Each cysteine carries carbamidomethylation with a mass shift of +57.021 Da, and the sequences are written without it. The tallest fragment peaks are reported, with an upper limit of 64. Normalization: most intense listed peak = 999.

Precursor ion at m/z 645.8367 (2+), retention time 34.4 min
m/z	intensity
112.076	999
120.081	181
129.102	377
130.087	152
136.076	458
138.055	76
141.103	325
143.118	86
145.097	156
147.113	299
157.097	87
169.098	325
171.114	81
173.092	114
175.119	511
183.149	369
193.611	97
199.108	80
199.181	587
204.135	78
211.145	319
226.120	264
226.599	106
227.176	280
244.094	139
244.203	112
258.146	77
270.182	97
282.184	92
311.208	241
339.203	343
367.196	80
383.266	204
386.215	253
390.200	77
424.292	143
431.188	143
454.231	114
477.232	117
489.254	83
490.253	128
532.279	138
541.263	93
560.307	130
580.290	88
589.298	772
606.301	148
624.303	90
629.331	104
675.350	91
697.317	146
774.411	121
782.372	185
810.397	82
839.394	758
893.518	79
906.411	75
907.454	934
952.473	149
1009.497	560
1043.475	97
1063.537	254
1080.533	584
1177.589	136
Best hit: LPAGLGGTFSNEK 99%
Mods: none | Calculated mass: 1289.6616 Da | Mass error: -2.1 ppm | Matched intensity: 42% | Bonds covered: 10 of 12
Interpreted peaks: [(120.081, "imm(F)"), (129.102, "y1-18"), (130.087, "y1-17"), (147.113, "y1"), (183.149, "a2"), (211.145, "b2"), (226.120, "PAG internal"), (258.146, "y2-18"), (282.184, "b3"), (311.208, "a4"), (339.203, "b4"), (390.200, "y3"), (477.232, "y4"), (580.290, "y12-18^2"), (589.298, "y12^2"), (624.303, "y5"), (782.372, "y7"), (839.394, "y8"), (952.473, "y9"), (1009.497, "y10"), (1080.533, "y11"), (1177.589, "y12")]

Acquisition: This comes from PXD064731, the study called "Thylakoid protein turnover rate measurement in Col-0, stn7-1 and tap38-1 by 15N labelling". organism=Arabidopsis thaliana. Thylakoid proteins reduced (TCEP), alkylated (iodoacetamide), trypsin in-solution digest, C18 desalting; nano-LC (Ultimate 3000, PepMap C18) on Orbitrap Exploris 240 with a long acetonitrile gradient; 15N metabolic labelling for turnover. Sample details: strain: Col-0; genotype: wild type; treatment: 15N metabolic labelling. The proteins were cleaved with trypsin. Recorded with HCD fragmentation (instrument: Orbitrap Exploris 240).